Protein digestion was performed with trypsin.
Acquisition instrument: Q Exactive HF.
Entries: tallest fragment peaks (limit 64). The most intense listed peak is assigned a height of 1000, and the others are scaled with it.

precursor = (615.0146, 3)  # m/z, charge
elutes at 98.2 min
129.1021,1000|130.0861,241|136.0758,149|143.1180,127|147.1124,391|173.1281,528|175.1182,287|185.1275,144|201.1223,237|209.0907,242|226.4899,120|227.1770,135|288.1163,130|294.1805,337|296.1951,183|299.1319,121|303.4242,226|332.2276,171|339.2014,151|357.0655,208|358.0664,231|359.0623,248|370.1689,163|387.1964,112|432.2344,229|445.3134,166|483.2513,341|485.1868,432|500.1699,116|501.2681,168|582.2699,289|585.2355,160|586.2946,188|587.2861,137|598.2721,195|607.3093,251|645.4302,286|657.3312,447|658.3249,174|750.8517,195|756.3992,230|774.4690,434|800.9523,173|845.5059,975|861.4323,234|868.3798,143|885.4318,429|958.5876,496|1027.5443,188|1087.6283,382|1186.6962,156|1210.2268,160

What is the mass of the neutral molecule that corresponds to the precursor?
1842.022 Da, where the mass equals 3 times (m/z − 1.00728).

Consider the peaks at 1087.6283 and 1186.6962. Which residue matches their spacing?
The spacing of 99.0679 matches valine (V), whose residue mass is 99.0684.

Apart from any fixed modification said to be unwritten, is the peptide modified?
None to report.

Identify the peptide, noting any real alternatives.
{"NKTGNAAVELAESLLGKK": 0.99}

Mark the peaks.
{"129.1021": "y1-18", "130.0861": "y1-17", "147.1124": "y1", "288.1163": "AES internal", "332.2276": "y3", "445.3134": "y4", "586.2946": "b6", "645.4302": "y6", "657.3312": "b7", "756.3992": "b8", "774.4690": "y7", "800.9523": "y16^2", "845.5059": "y8", "885.4318": "b9", "958.5876": "y9", "1087.6283": "y10", "1186.6962": "y11"}

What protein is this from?
Arginase (BATR1942_18215, A0ABM5M2T5), residues 277 to 294.

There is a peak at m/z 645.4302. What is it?
That's y6 at m/z 645.4302, in other words the last 6 residues (SLLGKK), charge 1+.

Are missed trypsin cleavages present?
2, located after K2 and K17.

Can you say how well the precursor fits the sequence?
The theoretical value, m/z 615.0143, yields a relative error of +0.5 ppm.